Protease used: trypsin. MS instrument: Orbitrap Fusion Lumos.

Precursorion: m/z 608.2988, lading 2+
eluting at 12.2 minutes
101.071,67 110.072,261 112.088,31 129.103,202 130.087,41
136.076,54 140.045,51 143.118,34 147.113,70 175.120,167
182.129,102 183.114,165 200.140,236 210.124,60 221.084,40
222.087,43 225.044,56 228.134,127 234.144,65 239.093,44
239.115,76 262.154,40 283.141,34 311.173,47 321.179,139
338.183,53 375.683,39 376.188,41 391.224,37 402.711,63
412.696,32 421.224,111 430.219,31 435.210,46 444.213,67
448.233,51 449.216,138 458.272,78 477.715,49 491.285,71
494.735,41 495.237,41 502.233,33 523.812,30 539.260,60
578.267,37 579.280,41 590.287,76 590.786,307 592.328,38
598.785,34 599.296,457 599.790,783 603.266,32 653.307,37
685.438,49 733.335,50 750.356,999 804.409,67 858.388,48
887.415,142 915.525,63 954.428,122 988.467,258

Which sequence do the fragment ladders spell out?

Precursor m/z 608.2988, charge 2+, neutral mass 1214.583 Da.

y series, read from the C-terminus, beginning at water plus a proton (19.018):
y1 175.120: +156.102 = R
y2 262.154: +87.034 = S
y3 376.188: +114.034 = N
y4 539.260: +163.072 = Y
y5 653.307: +114.047 = N
y6 750.356: +97.049 = P
y7 887.415: +137.059 = H
y8 988.467: +101.052 = T
Last y ion to MH+: 227.12 = tentatively A + R, or L/I + N, or Q + V, order unknown

b-ion series, N-terminus onward, starting at 1.007 (a proton):
b2 228.134: +227.127 = tentatively A + R, or L/I + N, or Q + V, order unknown
b 954.428: +726.294 = unidentified residues
From the end of the b ladder to the whole peptide (MH+, less water): 243.15 = tentatively R + S, order unknown

These singly charged ions give only part of the sequence: [227.127]THPNYNSR.

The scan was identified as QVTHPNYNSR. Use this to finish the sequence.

227.127: QV, 227.127 by calculation
Calculated mass 1214.579 Da; observed 1214.583 Da.

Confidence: 99%
Matched peaks:
* 101.071 = a1
* 110.072 = imm. H
* 112.088 = imm. R-NH3
* 136.076 = imm. Y
* 175.120 = y1
* 200.140 = a2
* 210.124 = b2-H2O
* 228.134 = b2
* 239.115 = internal TH
* 262.154 = y2
* 311.173 = b3-H2O
* 338.183 = internal VTH
* 375.683 = y6(2+)
* 376.188 = y3
* 435.210 = y7-H2O(2+)
* 444.213 = y7(2+)
* 448.233 = b4-H2O
* 449.216 = b4-NH3
* 494.735 = y8(2+)
* 495.237 = y8(2+) iso1
* 539.260 = y4
* 599.296 = p-H2O(2+)
* 599.790 = p-NH3(2+)
* 653.307 = y5
* 733.335 = y6-NH3
* 750.356 = y6
* 887.415 = y7
* 954.428 = b8
* 988.467 = y8